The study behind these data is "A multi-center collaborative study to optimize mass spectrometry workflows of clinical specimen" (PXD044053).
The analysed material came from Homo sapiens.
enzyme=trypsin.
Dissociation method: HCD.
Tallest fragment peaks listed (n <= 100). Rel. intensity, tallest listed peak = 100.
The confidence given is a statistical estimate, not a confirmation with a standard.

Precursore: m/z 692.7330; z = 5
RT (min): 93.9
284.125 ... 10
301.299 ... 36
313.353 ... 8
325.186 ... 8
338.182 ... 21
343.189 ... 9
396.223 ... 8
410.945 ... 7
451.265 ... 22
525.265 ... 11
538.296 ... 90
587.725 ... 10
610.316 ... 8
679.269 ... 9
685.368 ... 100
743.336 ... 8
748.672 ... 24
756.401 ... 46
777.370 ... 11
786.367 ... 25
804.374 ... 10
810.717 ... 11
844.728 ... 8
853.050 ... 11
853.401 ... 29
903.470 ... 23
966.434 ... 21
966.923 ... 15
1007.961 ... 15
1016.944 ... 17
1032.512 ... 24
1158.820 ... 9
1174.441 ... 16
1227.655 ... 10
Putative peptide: TDTSHHDQDHPTFNK[+57.0215]ITPNLAEFAFSLYR (prob. 0.35) or none of these (prob. 0.65)
Measured neutral mass: 3458.629 Da
Interpreted peaks: 325.186 PNL internal, 338.182 y2, 343.189 y5++, 396.223 PNLA internal, 451.265 y3, 525.265 PNLAE internal, 538.296 y4, 587.725 b10++, 679.269 b6, 685.368 y5, 748.672 b19+++, 756.401 y6, 786.367 b20+++, 853.050 b22+++, 903.470 y7, 966.434 b16++, 1007.961 b17-H2O++, 1032.512 y8, 1174.441 b10